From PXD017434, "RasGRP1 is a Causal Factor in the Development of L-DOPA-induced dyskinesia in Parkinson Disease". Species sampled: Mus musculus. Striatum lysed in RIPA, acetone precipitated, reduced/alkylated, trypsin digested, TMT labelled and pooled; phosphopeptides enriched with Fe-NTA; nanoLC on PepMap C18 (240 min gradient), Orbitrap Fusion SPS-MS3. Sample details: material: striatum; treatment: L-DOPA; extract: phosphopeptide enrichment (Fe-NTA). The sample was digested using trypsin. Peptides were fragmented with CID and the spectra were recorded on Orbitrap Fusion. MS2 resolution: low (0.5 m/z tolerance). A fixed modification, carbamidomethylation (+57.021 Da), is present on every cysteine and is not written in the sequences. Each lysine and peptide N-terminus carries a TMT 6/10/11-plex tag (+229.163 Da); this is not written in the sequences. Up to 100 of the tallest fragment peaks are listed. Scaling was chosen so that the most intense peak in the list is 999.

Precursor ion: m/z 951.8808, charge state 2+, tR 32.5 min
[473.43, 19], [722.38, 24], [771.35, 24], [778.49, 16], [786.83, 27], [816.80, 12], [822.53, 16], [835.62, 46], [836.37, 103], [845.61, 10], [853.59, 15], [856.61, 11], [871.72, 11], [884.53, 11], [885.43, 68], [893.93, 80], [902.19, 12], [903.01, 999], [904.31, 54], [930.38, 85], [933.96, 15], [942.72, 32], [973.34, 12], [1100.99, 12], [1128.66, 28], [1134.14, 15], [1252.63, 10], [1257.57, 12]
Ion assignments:
ion	m/z
b(9)	930.38
b(14)²⁺	771.35
b(16)²⁺ +EV	885.43
b(11)-H3PO4	1128.66
b(12)-H3PO4	1257.57
b(14)-H3PO4²⁺	722.38
b(15)-H3PO4²⁺	786.83
prec-H3PO4²⁺	903.01
prec-H2O²⁺	942.72
Assignment: RGGGSGGGDES[Phospho]EGEEVD
Reliability: probable
Close rivals: -
Chemical formula: C67[13C]4H113N21[15N]O37P | Cleavages seen: 3 of 16 | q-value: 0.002 | Organism: Mus musculus | Neutral mass: 1901.747 Da